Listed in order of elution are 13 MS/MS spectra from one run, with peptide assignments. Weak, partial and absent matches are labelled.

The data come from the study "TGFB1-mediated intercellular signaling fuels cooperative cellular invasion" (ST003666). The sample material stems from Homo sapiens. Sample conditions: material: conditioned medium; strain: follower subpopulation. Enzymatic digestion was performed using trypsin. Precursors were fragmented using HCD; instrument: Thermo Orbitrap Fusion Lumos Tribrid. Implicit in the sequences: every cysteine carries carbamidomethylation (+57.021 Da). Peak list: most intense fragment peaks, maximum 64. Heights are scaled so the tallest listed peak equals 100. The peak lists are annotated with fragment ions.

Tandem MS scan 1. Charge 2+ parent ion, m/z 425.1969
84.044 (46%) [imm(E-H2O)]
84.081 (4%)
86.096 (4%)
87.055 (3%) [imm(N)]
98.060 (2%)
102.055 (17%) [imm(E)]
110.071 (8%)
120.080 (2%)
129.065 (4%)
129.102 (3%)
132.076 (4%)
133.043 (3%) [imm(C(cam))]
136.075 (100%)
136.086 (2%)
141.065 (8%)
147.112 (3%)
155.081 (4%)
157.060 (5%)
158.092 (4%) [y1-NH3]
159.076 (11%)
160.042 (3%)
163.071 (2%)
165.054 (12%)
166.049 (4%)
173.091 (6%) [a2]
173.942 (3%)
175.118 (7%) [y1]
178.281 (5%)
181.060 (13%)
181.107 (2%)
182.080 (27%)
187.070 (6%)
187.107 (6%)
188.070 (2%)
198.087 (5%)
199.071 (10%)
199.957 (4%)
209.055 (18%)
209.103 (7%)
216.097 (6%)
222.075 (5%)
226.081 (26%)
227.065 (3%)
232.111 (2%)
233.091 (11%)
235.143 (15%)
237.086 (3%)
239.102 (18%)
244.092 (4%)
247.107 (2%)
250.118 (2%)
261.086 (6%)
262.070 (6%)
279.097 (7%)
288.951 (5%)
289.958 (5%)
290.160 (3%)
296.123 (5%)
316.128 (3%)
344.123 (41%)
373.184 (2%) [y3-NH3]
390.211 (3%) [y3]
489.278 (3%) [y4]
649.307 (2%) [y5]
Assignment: AECVNTR
Certainty: likely, 65%
Runners-up: -

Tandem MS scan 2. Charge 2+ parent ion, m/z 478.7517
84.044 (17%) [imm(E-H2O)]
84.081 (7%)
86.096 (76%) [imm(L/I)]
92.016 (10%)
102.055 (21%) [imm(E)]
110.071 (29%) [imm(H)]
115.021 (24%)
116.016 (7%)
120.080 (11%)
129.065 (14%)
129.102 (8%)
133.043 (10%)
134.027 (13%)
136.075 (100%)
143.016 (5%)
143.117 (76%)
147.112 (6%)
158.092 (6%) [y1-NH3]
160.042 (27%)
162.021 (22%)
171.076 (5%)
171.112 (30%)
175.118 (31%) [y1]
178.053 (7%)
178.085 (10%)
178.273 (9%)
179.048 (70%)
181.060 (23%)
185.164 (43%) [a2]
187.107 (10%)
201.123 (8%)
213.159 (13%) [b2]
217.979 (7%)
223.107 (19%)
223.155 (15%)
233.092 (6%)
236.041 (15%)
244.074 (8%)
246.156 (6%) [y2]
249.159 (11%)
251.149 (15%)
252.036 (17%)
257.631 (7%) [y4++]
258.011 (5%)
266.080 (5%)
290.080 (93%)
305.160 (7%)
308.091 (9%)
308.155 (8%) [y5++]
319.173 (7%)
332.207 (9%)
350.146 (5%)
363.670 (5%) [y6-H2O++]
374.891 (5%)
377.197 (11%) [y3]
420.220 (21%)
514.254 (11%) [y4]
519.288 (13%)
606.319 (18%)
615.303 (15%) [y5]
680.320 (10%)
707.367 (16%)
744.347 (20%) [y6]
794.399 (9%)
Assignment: LVETHMAR
Certainty: probable, 90%
Runners-up: -
Mass error: -2.2 ppm; Matched intensity: 27%; Protein: Amyloid-beta precursor protein (APP, P05067); Protein positions: 453-460; Organism: Homo sapiens; Stretches of unproven order: L1-V2

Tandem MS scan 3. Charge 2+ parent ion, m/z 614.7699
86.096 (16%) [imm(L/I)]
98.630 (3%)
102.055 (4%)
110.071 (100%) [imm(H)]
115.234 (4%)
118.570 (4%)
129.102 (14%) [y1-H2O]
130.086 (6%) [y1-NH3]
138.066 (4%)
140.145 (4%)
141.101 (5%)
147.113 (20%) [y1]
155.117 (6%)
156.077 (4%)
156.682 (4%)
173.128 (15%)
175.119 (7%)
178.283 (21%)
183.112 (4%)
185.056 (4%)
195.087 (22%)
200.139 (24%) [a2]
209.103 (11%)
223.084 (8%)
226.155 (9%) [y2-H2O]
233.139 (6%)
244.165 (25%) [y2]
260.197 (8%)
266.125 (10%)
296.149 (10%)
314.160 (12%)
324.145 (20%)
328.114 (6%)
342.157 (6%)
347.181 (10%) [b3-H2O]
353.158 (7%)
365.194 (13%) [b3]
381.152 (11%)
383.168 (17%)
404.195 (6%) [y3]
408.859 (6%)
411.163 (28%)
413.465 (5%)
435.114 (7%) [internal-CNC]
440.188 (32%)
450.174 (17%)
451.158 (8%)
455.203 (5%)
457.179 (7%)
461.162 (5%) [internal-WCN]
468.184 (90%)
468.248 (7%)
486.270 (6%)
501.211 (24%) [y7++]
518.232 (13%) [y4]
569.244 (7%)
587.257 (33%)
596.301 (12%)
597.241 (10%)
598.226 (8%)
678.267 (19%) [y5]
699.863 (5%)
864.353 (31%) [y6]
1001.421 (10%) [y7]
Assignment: NIHWCNCPK
Certainty: confident, 99%
Runners-up: -
Mass error: -2.0 ppm; Matched intensity: 40%; Protein: Urokinase-type plasminogen activator (PLAU, P00749); Protein positions: 47-55; Organism: Homo sapiens; Stretches of unproven order: N1-I2

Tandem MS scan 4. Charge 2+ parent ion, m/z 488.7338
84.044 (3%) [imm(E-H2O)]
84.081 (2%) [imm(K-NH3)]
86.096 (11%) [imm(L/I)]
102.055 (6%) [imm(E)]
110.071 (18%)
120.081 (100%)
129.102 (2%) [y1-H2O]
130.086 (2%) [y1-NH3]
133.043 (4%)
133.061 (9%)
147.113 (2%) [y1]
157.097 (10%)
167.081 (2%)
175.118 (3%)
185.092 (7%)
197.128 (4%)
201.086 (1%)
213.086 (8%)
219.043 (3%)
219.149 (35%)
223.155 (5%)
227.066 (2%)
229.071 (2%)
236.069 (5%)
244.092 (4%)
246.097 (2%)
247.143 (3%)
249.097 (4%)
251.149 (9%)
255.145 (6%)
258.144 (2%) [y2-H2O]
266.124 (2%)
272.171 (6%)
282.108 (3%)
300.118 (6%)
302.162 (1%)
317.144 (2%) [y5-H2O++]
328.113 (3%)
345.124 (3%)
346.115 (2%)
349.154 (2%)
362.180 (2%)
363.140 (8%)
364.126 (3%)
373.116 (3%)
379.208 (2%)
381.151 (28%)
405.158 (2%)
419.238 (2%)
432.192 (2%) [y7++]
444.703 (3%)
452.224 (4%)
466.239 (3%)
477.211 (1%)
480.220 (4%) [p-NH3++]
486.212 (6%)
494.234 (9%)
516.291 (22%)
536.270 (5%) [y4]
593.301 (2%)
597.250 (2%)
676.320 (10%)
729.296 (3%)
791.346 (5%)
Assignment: LPDDPYEK
Certainty: possible, 45%
Runners-up: -

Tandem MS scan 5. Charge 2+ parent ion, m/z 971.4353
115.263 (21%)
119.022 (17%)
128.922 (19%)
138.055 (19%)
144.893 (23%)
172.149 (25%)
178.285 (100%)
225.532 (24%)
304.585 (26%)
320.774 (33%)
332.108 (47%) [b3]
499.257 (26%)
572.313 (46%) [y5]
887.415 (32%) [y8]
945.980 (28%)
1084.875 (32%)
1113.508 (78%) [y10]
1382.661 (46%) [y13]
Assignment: SDEVEPATPEEGEPATQR
Certainty: probable, 90%
Runners-up: -
Mass error: -2.0 ppm; Matched intensity: 39%; Stretches of unproven order: S1-E3, V4-E5, P6-T8, P9-E10, E11-E13, P14-R18

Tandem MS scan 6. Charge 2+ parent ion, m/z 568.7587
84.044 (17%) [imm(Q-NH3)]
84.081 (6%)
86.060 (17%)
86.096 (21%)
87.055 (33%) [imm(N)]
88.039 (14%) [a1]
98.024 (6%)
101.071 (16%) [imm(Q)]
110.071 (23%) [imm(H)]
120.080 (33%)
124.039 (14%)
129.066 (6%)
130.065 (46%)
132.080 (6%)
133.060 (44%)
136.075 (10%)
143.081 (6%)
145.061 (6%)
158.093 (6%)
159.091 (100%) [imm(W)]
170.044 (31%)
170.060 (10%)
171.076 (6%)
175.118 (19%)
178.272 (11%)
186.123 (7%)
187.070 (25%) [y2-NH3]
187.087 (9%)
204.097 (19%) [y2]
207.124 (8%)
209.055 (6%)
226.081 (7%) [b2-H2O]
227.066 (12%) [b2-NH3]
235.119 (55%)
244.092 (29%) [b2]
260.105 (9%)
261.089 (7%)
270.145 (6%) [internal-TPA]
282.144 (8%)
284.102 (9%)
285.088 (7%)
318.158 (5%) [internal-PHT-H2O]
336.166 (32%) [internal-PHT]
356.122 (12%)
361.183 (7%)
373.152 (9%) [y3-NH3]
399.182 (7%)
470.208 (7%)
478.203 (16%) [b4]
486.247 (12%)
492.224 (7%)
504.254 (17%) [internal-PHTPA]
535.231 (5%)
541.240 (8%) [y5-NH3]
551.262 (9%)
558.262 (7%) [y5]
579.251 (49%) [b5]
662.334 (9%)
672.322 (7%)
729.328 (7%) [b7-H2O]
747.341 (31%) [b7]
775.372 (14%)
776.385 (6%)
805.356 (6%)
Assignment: DQPHTPAWNA
Certainty: confident, 99%
Runners-up: -
Mass error: -1.6 ppm; Matched intensity: 47%; Protein: Cadherin-2 (CDH2, P19022); Protein positions: 409-418; Organism: Homo sapiens; Stretches of unproven order: D1-Q2, P3-H4, P6-A7, N9-A10

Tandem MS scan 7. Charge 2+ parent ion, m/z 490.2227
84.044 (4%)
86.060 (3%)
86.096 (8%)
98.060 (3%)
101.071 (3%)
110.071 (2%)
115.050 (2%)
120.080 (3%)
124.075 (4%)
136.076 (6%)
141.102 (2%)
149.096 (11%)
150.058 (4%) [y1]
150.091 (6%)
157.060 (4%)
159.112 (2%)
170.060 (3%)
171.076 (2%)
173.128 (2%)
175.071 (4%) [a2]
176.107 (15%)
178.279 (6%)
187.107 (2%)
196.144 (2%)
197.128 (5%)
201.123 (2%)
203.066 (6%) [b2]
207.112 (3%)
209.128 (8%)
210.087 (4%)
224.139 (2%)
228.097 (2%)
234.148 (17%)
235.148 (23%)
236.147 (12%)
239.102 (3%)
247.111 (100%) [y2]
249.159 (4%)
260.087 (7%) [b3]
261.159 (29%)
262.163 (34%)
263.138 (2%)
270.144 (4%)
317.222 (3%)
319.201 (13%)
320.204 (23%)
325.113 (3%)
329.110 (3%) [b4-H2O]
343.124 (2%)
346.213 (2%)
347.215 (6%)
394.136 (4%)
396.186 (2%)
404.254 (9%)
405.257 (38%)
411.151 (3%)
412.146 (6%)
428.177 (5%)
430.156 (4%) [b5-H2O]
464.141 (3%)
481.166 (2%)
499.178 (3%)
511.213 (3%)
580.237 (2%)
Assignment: SDGSTVSVPM
Certainty: unlikely, 35%
Runners-up: -

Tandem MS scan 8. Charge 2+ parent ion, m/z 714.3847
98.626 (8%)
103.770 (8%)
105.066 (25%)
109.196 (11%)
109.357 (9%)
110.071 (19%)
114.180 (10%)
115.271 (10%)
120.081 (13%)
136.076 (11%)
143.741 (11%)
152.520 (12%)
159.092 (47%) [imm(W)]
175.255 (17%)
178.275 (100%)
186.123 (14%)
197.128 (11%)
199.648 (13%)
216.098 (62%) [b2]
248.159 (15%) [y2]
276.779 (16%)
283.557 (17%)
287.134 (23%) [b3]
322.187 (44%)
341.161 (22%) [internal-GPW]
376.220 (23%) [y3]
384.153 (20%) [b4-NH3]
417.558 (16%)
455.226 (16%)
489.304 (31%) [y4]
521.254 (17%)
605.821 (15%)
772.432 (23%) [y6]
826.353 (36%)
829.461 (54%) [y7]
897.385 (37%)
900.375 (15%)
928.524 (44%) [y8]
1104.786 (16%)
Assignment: SQANVVGPWIQTK
Certainty: confident, 99%
Runners-up: -
Mass error: -1.4 ppm; Matched intensity: 40%; Protein: Alpha-actinin-4 (ACTN4, O43707); Protein positions: 656-668; Organism: Homo sapiens; Stretches of unproven order: S1-Q2, N4-V5, P8-W9, T12-K13

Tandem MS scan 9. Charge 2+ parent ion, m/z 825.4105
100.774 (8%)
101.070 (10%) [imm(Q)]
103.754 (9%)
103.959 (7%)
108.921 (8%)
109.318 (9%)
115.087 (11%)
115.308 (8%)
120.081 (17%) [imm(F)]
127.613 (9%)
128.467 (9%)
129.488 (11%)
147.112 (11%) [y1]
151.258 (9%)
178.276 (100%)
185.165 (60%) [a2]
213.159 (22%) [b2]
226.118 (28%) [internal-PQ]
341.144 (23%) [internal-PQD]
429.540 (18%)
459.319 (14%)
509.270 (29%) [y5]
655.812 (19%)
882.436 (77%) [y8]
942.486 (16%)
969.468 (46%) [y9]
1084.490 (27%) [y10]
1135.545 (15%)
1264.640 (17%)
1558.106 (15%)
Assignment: VIAGPQDSPFEGGTFK
Certainty: probable, 90%
Runners-up: -
Mass error: -2.0 ppm; Matched intensity: 53%; Protein: Ubiquitin-conjugating enzyme E2 N (UBE2N, P61088); Protein positions: 38-53; Organism: Homo sapiens; Stretches of unproven order: V1-I2, A3-Q6, P9-E11, G12-F15

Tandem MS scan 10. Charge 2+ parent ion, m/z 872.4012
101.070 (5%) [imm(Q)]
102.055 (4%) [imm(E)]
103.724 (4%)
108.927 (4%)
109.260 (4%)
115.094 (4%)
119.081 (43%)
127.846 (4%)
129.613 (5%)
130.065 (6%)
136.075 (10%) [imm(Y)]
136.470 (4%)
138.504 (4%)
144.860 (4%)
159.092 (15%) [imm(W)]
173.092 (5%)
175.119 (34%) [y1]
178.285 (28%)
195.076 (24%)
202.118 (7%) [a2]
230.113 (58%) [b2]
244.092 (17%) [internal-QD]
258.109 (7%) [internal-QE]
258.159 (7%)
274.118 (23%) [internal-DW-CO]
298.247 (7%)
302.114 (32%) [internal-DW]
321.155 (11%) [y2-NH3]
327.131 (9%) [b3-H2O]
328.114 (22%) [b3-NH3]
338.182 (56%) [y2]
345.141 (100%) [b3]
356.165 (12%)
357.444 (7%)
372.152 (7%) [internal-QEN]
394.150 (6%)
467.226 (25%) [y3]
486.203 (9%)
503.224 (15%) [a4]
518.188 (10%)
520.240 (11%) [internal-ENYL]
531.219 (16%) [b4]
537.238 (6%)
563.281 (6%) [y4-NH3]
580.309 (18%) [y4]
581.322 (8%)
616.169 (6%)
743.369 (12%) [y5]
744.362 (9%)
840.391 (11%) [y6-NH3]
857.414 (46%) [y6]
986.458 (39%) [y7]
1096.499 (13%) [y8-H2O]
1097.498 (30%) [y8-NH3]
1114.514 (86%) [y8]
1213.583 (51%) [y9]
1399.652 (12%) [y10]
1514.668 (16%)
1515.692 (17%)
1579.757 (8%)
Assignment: TQDWVQENYLEYR
Certainty: confident, 99%
Runners-up: -
Mass error: -1.2 ppm; Matched intensity: 75%; Stretches of unproven order: T1-Q2

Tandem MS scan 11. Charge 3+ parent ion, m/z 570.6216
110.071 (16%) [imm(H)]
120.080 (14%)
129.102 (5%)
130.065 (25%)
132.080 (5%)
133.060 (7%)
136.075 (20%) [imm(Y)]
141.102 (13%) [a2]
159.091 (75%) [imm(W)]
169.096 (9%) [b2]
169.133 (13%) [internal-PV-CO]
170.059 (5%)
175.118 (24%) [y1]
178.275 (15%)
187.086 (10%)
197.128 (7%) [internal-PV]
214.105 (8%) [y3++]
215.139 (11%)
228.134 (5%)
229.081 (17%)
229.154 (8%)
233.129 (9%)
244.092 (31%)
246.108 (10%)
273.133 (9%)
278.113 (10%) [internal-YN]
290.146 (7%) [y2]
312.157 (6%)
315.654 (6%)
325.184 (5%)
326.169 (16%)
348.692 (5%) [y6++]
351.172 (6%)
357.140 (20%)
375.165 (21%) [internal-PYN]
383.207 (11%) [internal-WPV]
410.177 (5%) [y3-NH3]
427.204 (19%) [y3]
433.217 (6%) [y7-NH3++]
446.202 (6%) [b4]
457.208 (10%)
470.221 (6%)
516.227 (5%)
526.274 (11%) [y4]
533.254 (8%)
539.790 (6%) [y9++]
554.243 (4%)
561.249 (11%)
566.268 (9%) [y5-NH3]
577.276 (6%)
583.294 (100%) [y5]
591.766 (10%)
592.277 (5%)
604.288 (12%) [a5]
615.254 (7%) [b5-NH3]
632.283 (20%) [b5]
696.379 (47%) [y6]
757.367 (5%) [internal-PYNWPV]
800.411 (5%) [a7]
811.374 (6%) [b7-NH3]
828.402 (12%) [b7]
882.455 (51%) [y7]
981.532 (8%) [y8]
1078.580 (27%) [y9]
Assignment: APYNWPVWLGVHDR
Certainty: confident, 99%
Runners-up: -
Mass error: -2.6 ppm; Matched intensity: 66%; Protein: C-type lectin domain family 11 member A (CLEC11A, Q9Y240); Protein positions: 232-245; Organism: Homo sapiens; Stretches of unproven order: A1-P2, Y3-N4

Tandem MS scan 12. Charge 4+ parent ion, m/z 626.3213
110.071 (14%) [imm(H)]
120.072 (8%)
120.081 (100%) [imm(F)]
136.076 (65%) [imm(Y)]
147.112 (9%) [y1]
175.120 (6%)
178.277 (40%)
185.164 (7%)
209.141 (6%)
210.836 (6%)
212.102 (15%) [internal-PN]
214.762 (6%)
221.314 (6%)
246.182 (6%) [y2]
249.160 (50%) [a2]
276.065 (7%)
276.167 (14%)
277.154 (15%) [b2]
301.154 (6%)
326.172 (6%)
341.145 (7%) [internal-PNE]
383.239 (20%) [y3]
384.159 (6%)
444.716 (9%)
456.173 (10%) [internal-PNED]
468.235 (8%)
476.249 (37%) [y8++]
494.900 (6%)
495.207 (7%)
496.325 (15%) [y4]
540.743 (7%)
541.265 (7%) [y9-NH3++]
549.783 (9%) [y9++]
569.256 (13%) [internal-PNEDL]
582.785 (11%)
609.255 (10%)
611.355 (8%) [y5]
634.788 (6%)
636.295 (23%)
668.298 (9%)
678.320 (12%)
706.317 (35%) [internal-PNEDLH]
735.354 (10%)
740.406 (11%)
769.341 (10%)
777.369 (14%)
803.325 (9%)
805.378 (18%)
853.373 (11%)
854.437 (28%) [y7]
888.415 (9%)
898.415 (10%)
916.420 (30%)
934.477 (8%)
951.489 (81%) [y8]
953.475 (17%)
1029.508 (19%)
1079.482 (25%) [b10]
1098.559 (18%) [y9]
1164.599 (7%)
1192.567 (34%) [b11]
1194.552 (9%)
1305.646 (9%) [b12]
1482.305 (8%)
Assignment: IYFTDHGSTGILVFPNEDLHVK
Certainty: confident, 99%
Runners-up: -
Mass error: -1.2 ppm; Matched intensity: 59%; Protein: Legumain (LGMN, Q99538); Protein positions: 143-164; Organism: Homo sapiens; Stretches of unproven order: I1-Y2, F3-G10, N16-E17

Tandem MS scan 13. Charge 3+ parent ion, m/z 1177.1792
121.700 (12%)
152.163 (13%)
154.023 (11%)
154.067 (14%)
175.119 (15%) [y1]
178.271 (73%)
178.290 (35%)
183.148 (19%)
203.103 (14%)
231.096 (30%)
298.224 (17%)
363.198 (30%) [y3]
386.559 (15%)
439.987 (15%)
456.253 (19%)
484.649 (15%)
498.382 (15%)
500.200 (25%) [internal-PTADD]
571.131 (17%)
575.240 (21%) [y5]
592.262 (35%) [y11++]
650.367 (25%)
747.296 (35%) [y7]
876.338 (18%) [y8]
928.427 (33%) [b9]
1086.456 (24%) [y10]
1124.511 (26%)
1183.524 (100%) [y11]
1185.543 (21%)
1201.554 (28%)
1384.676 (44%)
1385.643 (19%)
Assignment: LGLGIDEDDPTADDTSAAVTEEMPPLEGDDD[-18.0106]TSR
Certainty: unlikely, 20%
Runners-up: LGLGIDEDDPTADDTSAAVTEEMPPLEGDD[-18.0106]DTSR (unlikely, 20%)